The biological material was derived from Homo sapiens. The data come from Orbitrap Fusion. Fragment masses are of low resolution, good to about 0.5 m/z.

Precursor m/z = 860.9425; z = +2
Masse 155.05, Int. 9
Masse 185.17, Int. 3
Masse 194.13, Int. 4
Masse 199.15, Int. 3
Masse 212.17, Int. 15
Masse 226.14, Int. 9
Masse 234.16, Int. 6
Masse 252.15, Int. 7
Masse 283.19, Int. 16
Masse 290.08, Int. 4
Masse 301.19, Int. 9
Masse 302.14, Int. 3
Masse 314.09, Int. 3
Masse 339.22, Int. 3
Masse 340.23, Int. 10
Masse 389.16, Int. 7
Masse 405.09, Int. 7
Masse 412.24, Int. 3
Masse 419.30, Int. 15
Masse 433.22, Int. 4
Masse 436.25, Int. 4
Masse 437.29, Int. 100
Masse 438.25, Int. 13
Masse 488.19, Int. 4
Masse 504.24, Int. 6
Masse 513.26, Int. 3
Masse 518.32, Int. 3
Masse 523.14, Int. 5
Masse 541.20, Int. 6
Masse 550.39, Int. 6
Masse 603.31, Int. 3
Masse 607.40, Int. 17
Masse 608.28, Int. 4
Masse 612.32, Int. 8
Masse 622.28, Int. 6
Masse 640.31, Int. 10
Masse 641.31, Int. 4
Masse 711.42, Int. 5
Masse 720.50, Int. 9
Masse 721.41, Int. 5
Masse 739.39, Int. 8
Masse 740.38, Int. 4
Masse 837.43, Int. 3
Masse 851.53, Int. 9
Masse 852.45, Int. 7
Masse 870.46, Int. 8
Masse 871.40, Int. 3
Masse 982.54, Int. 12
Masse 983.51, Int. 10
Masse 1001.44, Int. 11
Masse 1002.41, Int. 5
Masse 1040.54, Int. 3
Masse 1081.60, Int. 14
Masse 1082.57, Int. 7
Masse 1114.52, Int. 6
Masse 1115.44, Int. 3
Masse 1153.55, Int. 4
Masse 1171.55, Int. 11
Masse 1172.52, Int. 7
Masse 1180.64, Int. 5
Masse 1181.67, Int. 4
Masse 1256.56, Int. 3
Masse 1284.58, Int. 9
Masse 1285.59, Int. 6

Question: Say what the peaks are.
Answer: 155.05 y1; 212.17 y2; 283.19 y3; 340.23 y4; 437.29 y5; 550.39 y6; 607.40 y7; 720.50 y8; 851.53 y9; 982.54 y10; 1081.60 y11; 1180.64 y12; 252.15 b2; 412.24 b3; 541.20 b4; 640.31 b5; 739.39 b6; 870.46 b7; 1001.44 b8; 1114.52 b9; 1171.55 b10; 1284.58 b11; 194.13 y2-H2O; 419.30 y5-H2O; 234.16 b2-H2O; 523.14 b4-H2O; 622.28 b5-H2O; 1153.55 b10-H2O; 513.26 a4; 612.32 a5; 711.42 a6; 438.25 y5 isotope; 608.28 y7 isotope; 641.31 b5 isotope; 740.38 b6 isotope; 871.40 b7 isotope; 1002.41 b8 isotope; 1082.57 y11 isotope; 1115.44 b9 isotope; 1172.52 b10 isotope; 1285.59 b11 isotope

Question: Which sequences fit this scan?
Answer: K[Label:13C(6)15N(2)]DC[Carbamidomethyl]EVVMMIGLPGAGK[Label:13C(6)15N(2)] [99%]

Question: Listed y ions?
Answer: y1, y2, y3, y4, y5, y6, y7, y8, y9, y10, y11 and y12.

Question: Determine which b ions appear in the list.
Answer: b2, b3, b4, b5, b6, b7, b8, b9, b10 and b11.

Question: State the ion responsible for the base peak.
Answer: The peak at m/z 437.29 belongs to y5, i.e. the last 5 residues (PGAGK), charge 1+.

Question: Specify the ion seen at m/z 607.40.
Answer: You are looking at y7 at m/z 607.40, which corresponds to the last 7 residues (GLPGAGK), charge 1+.